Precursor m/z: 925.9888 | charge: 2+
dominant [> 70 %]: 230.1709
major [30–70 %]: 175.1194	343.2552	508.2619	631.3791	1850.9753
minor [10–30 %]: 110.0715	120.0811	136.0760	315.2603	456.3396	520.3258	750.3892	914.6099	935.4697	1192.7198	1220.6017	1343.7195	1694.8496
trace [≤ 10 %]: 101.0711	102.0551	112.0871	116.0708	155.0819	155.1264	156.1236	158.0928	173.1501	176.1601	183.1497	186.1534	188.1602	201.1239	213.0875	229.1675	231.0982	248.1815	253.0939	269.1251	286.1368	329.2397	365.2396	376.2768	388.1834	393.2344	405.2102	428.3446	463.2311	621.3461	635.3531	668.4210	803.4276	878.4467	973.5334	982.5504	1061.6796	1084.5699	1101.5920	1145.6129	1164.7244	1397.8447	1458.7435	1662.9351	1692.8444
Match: (+229.16)-YDLEQGLGDLLTER [almost certain]
Mods: a TMT 6/10/11-plex tag on the N-terminus
Monoisotopic mass: 1849.9624 Da
Precursor mass error: +0.3 ppm
Intensity explained: 56%
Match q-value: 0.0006
Source protein: E3 ubiquitin-protein ligase BRE1A (RNF20, Q5VTR2)
Protein positions: 111-124
Protein's organism: Homo sapiens
Order not fixed by the main ion series: G8-D9, T12-E13
Interpreted peaks: 230.1709 is cleaved tag | 175.1194 is y1 | 1850.9753 is precursor | 508.2619 is b2 | 631.3791 is y5 | 1220.6017 is b9 | 750.3892 is b4 | 1343.7195 is y12 | 935.4697 is b6 | 136.0760 is Y immonium | 393.2344 is b1 | 365.2396 is a1 | 158.0928 is y1-NH3 | 621.3461 is b3 | 878.4467 is b5 | 1458.7435 is y13 | 388.1834 is y3-NH3 | 1101.5920 is y10 | 973.5334 is y9 | 101.0711 is Q immonium | 112.0871 is R-NH3 immonium | 102.0551 is E immonium | 803.4276 is y7 | 405.2102 is y3 | 1084.5699 is y10-NH3

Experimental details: The sample material stems from Homo sapiens. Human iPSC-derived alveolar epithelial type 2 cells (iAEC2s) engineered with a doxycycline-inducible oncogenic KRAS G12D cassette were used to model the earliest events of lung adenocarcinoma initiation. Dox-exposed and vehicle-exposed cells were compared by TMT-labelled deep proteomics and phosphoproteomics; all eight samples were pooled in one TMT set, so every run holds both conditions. The sample: strain: iPSC line with NKX2-1 GFP and SFTPC tdTomato reporters; material: iPSC-derived alveolar epithelial type 2 cells; genotype: doxycycline-inducible KRAS G12D in AAVS1; extract: whole proteome; tmt mix: doxycycline vs vehicle. Proteolysis was carried out with trypsin. Measured on Q Exactive HF-X. The peak lists were processed by MaxQuant, which moves fragments of known charge to their 1+ m/z.